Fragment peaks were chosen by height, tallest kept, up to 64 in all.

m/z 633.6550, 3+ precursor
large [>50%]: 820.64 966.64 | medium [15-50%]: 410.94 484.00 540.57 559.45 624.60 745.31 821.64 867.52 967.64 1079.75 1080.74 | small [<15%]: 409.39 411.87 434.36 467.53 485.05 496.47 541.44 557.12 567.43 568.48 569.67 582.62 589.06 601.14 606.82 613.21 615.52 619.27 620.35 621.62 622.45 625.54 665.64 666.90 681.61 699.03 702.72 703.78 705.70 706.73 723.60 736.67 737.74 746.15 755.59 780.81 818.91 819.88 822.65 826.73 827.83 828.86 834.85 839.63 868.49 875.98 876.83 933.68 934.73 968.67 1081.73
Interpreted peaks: y3 at 409.39; y4 at 496.47; y5 at 567.43; y6 at 624.60; y7 at 723.60; y8 at 820.64; y8++ at 410.94; y9 at 933.68; y9++ at 467.53; y11++ at 582.62; b7 at 867.52; b8 at 966.64; b8++ at 484.00; b9 at 1079.75; b9++ at 540.57; b10++ at 589.06; y5 13C at 568.48; y6 13C at 625.54; y8 13C at 821.64; b7 13C at 868.49; y9 13C at 934.73; b8 13C at 967.64; b9 13C at 1080.74
Putative IDs:
1. LAM(+15.99)QEFMVLPVGASSFR - 85%
2. LAMQEFM(+15.99)VLPVGASSFR - 10%
The fragments leave the site open.
Modified residues: oxidation on M3
Elemental formula: C85H135N21O24S2
Monoisotopic mass: 1897.9430 Da
Mass error: +0.1 ppm
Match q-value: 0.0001
Observed mass: 1897.943 Da
Residues the ladder does not order: L1-F6, S15-R17

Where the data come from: Sample source (organism): Selaginella moellendorffii. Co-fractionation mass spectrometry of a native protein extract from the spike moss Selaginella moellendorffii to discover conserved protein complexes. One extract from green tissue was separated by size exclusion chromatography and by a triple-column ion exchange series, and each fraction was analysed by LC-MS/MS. Sample details: run type: fraction series; material: green tissue; extract: native protein extract, size exclusion chromatography; fraction: SEC fraction 26. The protein sample was treated with trypsin for digestion. The instrument was Orbitrap Fusion Lumos. MS2 resolution: low (0.5 m/z tolerance).